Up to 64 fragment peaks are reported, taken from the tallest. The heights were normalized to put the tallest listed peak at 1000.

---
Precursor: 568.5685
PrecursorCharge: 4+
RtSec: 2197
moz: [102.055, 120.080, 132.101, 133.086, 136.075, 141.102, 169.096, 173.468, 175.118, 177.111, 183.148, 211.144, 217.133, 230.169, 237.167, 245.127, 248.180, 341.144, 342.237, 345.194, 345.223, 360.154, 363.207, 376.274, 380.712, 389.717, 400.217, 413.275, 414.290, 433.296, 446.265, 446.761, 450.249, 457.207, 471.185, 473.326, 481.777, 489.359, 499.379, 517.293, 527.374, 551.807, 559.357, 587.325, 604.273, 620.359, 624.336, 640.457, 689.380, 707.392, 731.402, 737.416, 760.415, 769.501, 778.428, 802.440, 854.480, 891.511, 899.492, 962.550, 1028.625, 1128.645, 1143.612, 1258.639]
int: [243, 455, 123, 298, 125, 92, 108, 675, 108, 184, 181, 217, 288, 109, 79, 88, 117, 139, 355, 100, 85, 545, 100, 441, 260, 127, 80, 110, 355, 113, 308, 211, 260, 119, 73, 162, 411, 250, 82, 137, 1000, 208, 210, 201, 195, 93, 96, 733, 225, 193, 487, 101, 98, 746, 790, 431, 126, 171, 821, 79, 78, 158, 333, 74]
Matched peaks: b3 at 527.37 | y9 at 899.49 | b5 at 769.50 | b4 at 640.46 | internal PFD at 360.15 | y7 at 731.40 | imm F at 120.08 | y8 at 802.44 | b2 at 414.29 | y11 at 1143.61 | internal PF-CO at 217.13 | y9²⁺ at 450.25 | imm E at 102.06 | y5 at 559.36 | internal PFDPF at 604.27 | b8 at 1128.65 | internal PAGD at 341.14 | internal PFDP at 457.21 | cleaved tag at 230.17 | y1 at 175.12 | internal PA at 169.10 | internal PA-CO at 141.10 | internal PF at 245.13 | y3 at 345.22 | a3 at 499.38 | y12 at 1258.64
Sequence: (+229.16)-LALLEPFDPFPAGDLTGLR (very high, 99%)
Modified residues: a TMT 6/10/11-plex tag on the N-terminus | Formula: C104[13C]4H168N23[15N]O29 | Theoretical neutral mass: 2270.2514 Da | Precursor error: -2.8 ppm | Bonds covered: 12 of 18 | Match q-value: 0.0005 | Taxon: Chaetomium thermophilum | Neutral mass: 2270.245 Da | Residues the ladder does not order: L1-A2, P6-F7, P9-F10, G13-D14, L15-T16, G17-L18

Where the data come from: Source species: Thermochaetoides thermophila. enzyme=trypsin. MS/MS on Q Exactive Plus, fragmentation by HCD.